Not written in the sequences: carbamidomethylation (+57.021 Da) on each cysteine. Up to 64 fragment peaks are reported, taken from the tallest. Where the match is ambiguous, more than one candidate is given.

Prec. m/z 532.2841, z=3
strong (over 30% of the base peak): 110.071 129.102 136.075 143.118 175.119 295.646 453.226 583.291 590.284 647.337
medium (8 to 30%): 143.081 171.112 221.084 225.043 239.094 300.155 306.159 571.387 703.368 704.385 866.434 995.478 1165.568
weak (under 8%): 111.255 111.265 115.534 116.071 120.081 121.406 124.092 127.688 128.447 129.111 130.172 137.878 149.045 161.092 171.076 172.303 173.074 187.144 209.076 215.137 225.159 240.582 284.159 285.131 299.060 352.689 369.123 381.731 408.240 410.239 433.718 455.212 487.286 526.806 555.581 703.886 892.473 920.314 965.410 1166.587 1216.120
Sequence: STLKGLEYLHFMR, 0.99
Molecular formula: C73H115N19O19S; Theoretical neutral mass: 1593.8337 Da; Intensity explained: 68%; Precursor neutral mass: 1593.830 Da; Residues the ladder does not order: S1-T2
Matched peaks: 110.071 (Imm-H) | 120.081 (Imm-F) | 136.075 (Imm-Y) | 143.118 (int(GL-CO)) | 161.092 (a(2)) | 171.076 (b(2)-H2O) | 171.112 (int(GL)) | 175.119 (y(1)) | 187.144 (int(TL-CO)) | 215.137 (int(TL)) | 284.159 (b(3)-H2O) | 285.131 (int(HF)) | 295.646 (y(4)++) | 300.155 (int(GLE)) | 306.159 (y(2)) | 433.718 (y(6)++) | 453.226 (y(3)) | 487.286 (b(5)) | 583.291 (y(9)++) | 590.284 (y(4)) | 647.337 (y(10)++) | 703.368 (y(5)) | 703.886 (y(11)++) | 866.434 (y(6)) | 892.473 (b(8)) | 995.478 (y(7)) | 1165.568 (y(9))

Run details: The sample was taken from Homo sapiens. Protein cleavage by trypsin. Note that fragmentation was by HCD.